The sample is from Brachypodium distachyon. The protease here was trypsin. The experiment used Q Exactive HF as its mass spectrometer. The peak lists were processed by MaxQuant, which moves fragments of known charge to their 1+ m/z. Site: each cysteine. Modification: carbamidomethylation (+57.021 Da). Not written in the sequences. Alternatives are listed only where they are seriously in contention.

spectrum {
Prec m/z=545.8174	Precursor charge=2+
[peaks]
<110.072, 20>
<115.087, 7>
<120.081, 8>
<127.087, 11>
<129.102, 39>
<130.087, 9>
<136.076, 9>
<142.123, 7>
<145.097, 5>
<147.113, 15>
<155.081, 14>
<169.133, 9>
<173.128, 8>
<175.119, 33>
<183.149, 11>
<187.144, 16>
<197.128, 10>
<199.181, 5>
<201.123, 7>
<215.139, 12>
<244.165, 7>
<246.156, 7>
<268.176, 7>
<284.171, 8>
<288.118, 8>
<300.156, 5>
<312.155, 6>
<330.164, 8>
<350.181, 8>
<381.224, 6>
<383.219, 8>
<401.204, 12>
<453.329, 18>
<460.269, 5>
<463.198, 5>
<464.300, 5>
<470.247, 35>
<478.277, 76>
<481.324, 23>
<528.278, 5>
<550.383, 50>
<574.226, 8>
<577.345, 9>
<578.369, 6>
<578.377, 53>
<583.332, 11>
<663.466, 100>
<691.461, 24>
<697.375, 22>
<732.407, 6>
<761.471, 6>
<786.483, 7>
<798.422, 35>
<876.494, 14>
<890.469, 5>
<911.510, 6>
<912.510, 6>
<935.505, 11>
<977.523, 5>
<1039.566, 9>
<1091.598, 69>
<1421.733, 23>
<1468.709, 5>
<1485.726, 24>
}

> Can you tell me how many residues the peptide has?
The peptide is 10 residues long.

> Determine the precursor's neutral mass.
Using (m/z − 1.00728) × 2, the mass is 1089.620 Da.

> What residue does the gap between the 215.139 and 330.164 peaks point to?
Here the gap is 115.025, a match for aspartate (D) with its residue mass of 115.027.

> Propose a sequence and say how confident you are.
LTDALVPPHK (confident)

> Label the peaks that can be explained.
m/z 478.28: y4
m/z 129.10: y1-H2O
m/z 110.07: imm. H
m/z 187.14: a2
m/z 147.11: y1
m/z 876.49: y8
m/z 215.14: b2
m/z 401.20: b4
m/z 197.13: b2-H2O
m/z 577.35: y5
m/z 130.09: y1-NH3
m/z 284.17: y2
m/z 330.16: b3
m/z 288.12: int. TDA
m/z 312.16: b3-H2O
m/z 381.22: y3
m/z 761.47: y7
m/z 300.16: int. DAL
m/z 460.27: y4-H2O

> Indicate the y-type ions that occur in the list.
y1, y2, y3, y4, y5, y7 and y8.

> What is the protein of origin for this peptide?
Gamma interferon inducible lysosomal thiol reductase (BRADI_1g65254v3, A0A0Q3HHS3), residues 163 to 172; it is shared, with other genes numbering 1.

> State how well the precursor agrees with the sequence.
The theoretical m/z is 545.8164, which gives an error of +1.8 ppm.

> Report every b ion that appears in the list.
b2, b3 and b4.